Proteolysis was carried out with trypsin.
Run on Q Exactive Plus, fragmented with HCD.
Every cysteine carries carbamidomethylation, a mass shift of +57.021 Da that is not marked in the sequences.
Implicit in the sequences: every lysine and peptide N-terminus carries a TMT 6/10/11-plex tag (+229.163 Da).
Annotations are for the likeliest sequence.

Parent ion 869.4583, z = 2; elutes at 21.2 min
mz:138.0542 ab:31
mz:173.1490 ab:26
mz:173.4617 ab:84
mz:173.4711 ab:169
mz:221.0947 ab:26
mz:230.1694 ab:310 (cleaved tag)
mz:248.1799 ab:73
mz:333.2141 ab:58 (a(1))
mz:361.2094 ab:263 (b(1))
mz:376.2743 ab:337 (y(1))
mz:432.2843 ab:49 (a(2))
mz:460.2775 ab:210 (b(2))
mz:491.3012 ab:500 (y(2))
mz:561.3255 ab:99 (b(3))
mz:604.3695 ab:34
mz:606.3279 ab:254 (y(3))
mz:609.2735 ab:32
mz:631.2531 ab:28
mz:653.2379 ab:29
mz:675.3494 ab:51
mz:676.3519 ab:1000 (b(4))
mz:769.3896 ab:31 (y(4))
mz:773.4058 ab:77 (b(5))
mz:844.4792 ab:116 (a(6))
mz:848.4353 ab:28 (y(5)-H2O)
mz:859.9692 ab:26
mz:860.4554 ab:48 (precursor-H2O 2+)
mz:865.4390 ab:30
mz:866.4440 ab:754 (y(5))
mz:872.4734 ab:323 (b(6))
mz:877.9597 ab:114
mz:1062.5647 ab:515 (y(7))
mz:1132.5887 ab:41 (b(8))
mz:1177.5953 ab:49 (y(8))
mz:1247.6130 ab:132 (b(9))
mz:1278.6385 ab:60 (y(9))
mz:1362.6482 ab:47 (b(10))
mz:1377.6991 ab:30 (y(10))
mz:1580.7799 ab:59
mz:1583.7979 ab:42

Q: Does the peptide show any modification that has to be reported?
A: Affirmative: deamidation on N9.

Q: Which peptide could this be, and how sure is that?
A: MVTDPVPYN[Deamidated]DK
Certainty: 99%